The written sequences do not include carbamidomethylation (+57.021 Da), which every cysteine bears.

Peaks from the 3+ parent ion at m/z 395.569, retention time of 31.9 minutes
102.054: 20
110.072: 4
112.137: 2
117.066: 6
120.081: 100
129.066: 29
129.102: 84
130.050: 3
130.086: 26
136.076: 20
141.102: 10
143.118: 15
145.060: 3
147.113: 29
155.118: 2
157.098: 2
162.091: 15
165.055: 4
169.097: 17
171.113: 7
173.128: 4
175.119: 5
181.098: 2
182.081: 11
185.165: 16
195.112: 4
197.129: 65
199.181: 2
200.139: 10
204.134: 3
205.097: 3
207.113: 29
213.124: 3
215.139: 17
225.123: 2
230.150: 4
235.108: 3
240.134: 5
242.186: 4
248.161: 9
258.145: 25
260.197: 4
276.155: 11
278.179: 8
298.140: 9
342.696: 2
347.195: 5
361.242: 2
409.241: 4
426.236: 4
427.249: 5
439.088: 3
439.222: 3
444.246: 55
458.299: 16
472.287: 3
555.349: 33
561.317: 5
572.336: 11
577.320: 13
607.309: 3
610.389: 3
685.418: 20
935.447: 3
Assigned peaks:
147.113 → y1
276.155 → y2
347.195 → y3
444.246 → y4
572.336 → y5
685.418 → y6
129.102 → y1-H2O
130.086 → y1-NH3
258.145 → y2-H2O
426.236 → y4-H2O
225.123 → b2-H2O
102.054 → a1
215.139 → a2
298.140 → internal-PAE
Best match: EISGILKPAEK (99%)
Mods: none
Chemical formula: C53H93N13O17
Share of listed intensity explained: 37%
Bond coverage: 6 of 10
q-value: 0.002
Source protein: Lipoprotein (TPE_2789, S6A5C8)
Position in protein: 256-266
Neutral mass: 1183.685 Da
Order taken from the database: E1-I5

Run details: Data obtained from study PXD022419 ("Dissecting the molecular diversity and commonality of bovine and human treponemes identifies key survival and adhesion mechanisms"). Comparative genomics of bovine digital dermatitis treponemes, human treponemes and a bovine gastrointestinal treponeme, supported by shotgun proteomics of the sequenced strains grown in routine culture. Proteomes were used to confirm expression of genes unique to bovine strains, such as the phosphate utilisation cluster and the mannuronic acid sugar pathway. The peptides come from proteins digested with trypsin. Recorded on Q Exactive.